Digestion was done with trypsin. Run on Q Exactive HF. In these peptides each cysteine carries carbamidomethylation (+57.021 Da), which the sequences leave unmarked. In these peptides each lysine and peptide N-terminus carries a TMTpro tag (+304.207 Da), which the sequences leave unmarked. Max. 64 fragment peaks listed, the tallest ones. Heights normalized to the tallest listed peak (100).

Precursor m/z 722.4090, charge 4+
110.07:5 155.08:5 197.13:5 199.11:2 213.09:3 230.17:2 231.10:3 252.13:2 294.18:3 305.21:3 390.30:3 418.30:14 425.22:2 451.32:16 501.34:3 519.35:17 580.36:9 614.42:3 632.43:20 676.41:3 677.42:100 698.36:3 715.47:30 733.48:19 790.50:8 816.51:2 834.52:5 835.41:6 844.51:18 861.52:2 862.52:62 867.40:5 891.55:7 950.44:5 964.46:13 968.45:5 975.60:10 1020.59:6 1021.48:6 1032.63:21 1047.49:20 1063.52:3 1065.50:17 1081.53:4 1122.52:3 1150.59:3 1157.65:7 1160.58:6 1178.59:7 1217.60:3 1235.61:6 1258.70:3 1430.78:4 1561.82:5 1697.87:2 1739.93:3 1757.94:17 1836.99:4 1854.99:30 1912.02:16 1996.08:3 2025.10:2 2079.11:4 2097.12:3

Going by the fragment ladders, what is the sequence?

Charge 4+ and m/z 722.4090 put the neutral mass of the precursor at 2885.607 Da.

y series, reading in from the C-terminus, initial value water plus a proton (19.018):
y1 451.32: +432.30 = K(+304.21)
y2 580.36: +129.04 = E
y3 677.42: +97.06 = P
y4 790.50: +113.08 = L/I
y5 891.55: +101.05 = T
y6 1020.59: +129.04 = E
y7 1157.65: +137.06 = H
y8 1258.70: +101.05 = T
y10 1430.78: +172.08 = tentatively A + T, order unknown
y11 1561.82: +131.04 = M
y13 1757.94: +196.12 = tentatively P + V, order unknown
y14 1854.99: +97.05 = P
y15 1912.02: +57.03 = G
y16 2025.10: +113.08 = L/I
The whole peptide (MH+) lies 861.51 above the last y ion, matching an open gap

b series, N-terminal residue first, counted from a proton (1.007):
b1 418.30: +417.29 = L/I with the terminal +304.21
b2 519.35: +101.05 = T
b3 632.43: +113.08 = L/I
b4 733.48: +101.05 = T
b5 862.52: +129.04 = E
b6 975.60: +113.08 = L/I
b7 1032.63: +57.03 = G
b? 1996.08: +963.45 = an open gap
b? 2097.12: +101.04 = T

That gives LTLTELGP[196.12 Da]M[172.08 Da]THETLPEK; these steps do not settle the rest. I and L are not distinguished.

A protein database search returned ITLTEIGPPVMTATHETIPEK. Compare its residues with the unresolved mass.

Gap 196.12 -> PV (196.121)
Gap 172.08 -> TA (172.085)
Calculated mass 2885.607 Da; observed 2885.607 Da.

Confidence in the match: high
Explained peaks: 110.07 [immonium H], 155.08 [internal GP], 197.13 [internal PV], 213.09 [internal TE-H2O], 231.10 [internal TE], 252.13 [internal GPP], 294.18 [internal PPV], 305.21 [cleaved tag], 390.30 [a1], 418.30 [b1], 425.22 [internal PPVM], 451.32 [y1], 501.34 [b2-H2O], 519.35 [b2], 580.36 [y2], 614.42 [b3-H2O], 632.43 [b3], 677.42 [y3], 715.47 [b4-H2O], 733.48 [b4], 790.50 [y4], 834.52 [a5], 844.51 [b5-H2O], 862.52 [b5], 891.55 [y5], 975.60 [b6], 1020.59 [y6], 1032.63 [b7], 1157.65 [y7], 1258.70 [y8], 1430.78 [y10], 1561.82 [y11], 1739.93 [y13-H2O], 1757.94 [y13], 1836.99 [y14-H2O], 1854.99 [y14], 1912.02 [y15], 1996.08 [b16], 2025.10 [y16], 2079.11 [b17-H2O], 2097.12 [b17]